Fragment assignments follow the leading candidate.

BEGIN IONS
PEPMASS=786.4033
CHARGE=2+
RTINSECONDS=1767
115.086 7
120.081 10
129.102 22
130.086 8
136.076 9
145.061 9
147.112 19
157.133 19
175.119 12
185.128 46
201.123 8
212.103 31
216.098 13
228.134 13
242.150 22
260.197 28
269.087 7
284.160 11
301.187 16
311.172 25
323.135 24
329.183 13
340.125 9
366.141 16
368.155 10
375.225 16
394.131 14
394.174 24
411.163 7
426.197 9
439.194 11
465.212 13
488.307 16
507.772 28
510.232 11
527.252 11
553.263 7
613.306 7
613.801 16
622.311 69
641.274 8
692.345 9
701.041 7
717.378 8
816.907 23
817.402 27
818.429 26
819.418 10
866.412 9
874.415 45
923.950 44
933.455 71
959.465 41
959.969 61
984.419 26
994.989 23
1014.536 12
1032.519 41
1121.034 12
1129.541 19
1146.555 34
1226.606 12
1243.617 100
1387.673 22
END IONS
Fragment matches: {"129.10": "y1-H2O", "130.09": "y1-NH3", "145.06": "internal GS", "147.11": "y1", "157.13": "a2", "185.13": "b2", "212.10": "internal PN", "216.10": "internal TN", "242.15": "b3", "260.20": "y2", "301.19": "a4", "311.17": "b4-H2O", "329.18": "b4", "375.23": "y3", "426.20": "internal PNVD", "488.31": "y4", "613.31": "y11-H2O²⁺", "613.80": "y11-NH3²⁺", "622.31": "y11²⁺", "717.38": "y6", "818.43": "y7", "933.46": "y8", "1032.52": "y9", "1129.54": "y10-NH3", "1146.56": "y10", "1243.62": "y11", "1387.67": "y13"}
Best candidate: IAGSPNVDTNDLDLK - 99%
Calculated mass: 1570.7839 Da | Bond coverage: 12 of 14 | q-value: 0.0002 | Observed mass: 1570.792 Da | Order not shown by the fragments: I1-A2, N10-D11

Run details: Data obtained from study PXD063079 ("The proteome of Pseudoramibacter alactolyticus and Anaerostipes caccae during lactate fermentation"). Species listed for the study: Anaerostipes caccae and Pseudoramibacter alactolyticus. Experimental condition: material: cells; time: mid-exponential phase. Protein cleavage by trypsin. Mass spectrometer Q Exactive, fragmentation HCD.